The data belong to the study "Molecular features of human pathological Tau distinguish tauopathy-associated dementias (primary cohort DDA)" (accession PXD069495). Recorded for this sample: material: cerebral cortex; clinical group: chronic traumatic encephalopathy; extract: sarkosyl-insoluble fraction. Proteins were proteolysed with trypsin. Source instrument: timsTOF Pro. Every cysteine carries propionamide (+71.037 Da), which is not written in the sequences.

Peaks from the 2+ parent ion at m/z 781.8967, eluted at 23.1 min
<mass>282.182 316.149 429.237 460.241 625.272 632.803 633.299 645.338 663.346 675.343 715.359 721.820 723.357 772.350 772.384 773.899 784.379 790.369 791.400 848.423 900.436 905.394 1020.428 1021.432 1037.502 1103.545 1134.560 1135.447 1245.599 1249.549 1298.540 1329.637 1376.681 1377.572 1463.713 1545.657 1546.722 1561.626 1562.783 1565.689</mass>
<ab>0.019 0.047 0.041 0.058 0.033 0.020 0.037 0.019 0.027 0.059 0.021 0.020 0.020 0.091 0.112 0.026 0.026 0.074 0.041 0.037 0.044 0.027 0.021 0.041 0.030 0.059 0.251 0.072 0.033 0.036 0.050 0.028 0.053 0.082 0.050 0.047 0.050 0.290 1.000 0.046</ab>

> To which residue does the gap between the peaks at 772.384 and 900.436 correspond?
Measured gap 128.052 versus residue mass 128.059: a match to glutamine (Q).

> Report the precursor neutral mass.
From (m/z − 1.00728) × 2 we get 1561.779 Da.

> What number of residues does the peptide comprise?
The peptide has 15 residues.

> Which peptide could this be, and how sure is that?
VSLEPHQGPGTPESK, 0.99

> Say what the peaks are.
282.182 b3-H2O, 429.237 b4, 460.241 y4, 645.338 b6-H2O, 663.346 b6, 715.359 y7, 723.357 y14-H2O^2, 772.384 y8, 791.400 b7, 848.423 b8, 900.436 y9, 1037.502 y10, 1103.545 b11, 1134.560 y11, 1245.599 y12-H2O, 1329.637 b13, 1376.681 y13, 1463.713 y14, 1562.783 precursor

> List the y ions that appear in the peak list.
y4, y7, y8, y9, y10, y11, y13 and y14.

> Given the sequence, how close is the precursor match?
The m/z should be 781.8941 in theory, so the error is +3.3 ppm.

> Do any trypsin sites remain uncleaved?
Missed cleavages: none.